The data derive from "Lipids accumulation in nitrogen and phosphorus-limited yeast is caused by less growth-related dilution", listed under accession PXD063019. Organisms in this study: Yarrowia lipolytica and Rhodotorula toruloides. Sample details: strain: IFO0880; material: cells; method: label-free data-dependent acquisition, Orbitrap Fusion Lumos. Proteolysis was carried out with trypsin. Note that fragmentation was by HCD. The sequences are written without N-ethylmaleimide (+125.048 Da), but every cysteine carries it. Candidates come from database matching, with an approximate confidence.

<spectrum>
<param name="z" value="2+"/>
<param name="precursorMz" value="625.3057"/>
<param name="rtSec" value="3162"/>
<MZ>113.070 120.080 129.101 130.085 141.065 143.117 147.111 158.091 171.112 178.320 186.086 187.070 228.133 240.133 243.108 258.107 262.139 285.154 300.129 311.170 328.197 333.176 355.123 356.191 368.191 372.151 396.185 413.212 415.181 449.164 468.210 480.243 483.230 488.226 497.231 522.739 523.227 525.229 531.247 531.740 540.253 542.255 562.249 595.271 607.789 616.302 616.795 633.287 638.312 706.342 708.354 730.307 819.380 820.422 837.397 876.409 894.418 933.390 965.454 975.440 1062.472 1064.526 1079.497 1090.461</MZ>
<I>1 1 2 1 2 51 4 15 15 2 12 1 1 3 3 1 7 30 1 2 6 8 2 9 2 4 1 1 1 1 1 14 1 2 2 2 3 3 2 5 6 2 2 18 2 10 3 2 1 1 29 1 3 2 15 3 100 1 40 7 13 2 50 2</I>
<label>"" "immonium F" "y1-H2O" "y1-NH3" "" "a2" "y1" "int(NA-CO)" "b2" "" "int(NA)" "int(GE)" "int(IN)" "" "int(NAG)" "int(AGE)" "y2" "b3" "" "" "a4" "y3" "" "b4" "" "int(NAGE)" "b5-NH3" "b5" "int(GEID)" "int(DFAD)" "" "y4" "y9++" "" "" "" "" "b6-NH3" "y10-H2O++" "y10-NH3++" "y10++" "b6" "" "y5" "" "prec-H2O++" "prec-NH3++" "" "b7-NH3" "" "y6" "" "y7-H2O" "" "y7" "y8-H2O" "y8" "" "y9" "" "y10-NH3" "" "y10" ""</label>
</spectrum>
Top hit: GINAGEIDFADK
Assignment confidence: 99%
Modifications: none
Precursor mass error: -1.4 ppm
Bond coverage: 10 of 11
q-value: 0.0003
Measured neutral mass: 1248.597 Da
Order not fixed by the main ion series: G1-I2